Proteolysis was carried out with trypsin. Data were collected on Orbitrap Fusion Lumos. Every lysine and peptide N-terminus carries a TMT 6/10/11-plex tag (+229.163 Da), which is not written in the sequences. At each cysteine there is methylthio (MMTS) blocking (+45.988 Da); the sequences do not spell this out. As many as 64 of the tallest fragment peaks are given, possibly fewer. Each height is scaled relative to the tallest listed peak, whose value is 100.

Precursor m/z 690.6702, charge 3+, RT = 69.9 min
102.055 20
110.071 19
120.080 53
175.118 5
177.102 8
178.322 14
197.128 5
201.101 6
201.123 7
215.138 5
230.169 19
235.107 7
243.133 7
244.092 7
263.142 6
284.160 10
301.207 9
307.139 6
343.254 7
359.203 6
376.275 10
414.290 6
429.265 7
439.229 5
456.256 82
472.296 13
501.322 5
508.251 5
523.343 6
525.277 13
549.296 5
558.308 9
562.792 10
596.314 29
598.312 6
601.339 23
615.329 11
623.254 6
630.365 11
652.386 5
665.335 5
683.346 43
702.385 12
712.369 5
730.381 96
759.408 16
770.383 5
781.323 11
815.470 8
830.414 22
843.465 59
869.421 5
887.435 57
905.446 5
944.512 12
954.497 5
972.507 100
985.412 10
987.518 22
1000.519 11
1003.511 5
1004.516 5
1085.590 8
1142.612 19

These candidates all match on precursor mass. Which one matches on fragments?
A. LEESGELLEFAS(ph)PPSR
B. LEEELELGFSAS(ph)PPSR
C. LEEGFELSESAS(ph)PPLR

LEEELELGFSAS(ph)PPSR, listed as B.

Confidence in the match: firm, 99%
Annotated peaks: 972.507: b6 | 730.381: b4 | 456.256: y4 | 843.465: b5 | 887.435: y9-H3PO4 | 120.080: imm. F | 683.346: y7-H3PO4 | 596.314: y6-H3PO4 | 601.339: b3 | 830.414: y8-H3PO4 | 102.055: imm. E | 1142.612: b8 | 230.169: tag ion | 525.277: y5-H3PO4 | 472.296: b2 | 944.512: a6 | 702.385: a4 | 1000.519: y10-H3PO4 | 781.323: y7 | 985.412: y9 | 1085.590: b7 | 815.470: a5 | 243.133: int EL | 343.254: b1 | 235.107: int FS | 359.203: y3 | 263.142: y5-H3PO4^2+ | 623.254: y5 | 954.497: b6-H2O | 712.369: b4-H2O | 175.118: y1 | 439.229: y4-NH3 | 215.138: int EL-CO